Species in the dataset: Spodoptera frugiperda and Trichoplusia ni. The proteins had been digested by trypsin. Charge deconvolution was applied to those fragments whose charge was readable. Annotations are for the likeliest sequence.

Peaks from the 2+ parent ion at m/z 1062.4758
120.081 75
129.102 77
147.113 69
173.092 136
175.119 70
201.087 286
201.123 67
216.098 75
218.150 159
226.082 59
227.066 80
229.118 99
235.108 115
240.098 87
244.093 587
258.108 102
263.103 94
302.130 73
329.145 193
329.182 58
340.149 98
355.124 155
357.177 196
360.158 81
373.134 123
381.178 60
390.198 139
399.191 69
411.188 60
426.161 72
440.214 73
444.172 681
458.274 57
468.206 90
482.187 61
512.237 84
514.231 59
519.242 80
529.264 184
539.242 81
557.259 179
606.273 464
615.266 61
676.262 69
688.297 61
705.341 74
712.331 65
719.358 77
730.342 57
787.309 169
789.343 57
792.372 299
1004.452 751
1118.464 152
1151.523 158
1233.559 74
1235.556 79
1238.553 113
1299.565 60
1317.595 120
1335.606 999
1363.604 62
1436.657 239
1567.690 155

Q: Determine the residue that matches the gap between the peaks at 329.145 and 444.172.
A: The step is 115.027; aspartate (D) has residue mass 115.027 and matches it.

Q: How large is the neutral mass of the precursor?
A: The neutral mass is 2122.937 Da, from (m/z − 1.00728) × 2.

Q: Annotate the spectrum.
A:
ion	m/z
y1	147.113
y2	218.150
y4	390.198
y5	519.242
y6	606.273
y7	705.341
y8	792.372
y10	1004.452
y11	1151.523
y12	1238.553
y13	1335.606
y14	1436.657
y15	1567.690
b2	201.087
b3	329.145
b4	444.172
b5	557.259
b6	688.297
b7	789.343
y1-H2O	129.102
y2-NH3	201.123
y13-H2O	1317.595
b4-H2O	426.161
b5-H2O	539.242
a2	173.092
a5	529.264
internal-QD-CO	216.098
internal-DI	229.118
internal-SF	235.108
internal-EQ-H2O	240.098
internal-QD	244.093
internal-EQ	258.108
internal-DSV	302.130
internal-EQD-H2O	355.124
internal-QDI	357.177
internal-DIM	360.158
internal-EQD	373.134
internal-PDSV	399.191
internal-PDSVSE	615.266
imm(F)	120.081

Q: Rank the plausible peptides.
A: AEQDIMTPSFPDSVSEGDAK (confident, 99%)

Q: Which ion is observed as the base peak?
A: The peak at m/z 1335.606 is y13: the last 13 residues (PSFPDSVSEGDAK), charge 1+.

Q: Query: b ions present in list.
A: b2, b3, b4, b5, b6 and b7.

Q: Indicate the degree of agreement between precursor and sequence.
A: Expected m/z 1062.4755; deviation +0.3 ppm.

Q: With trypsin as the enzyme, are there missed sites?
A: None present.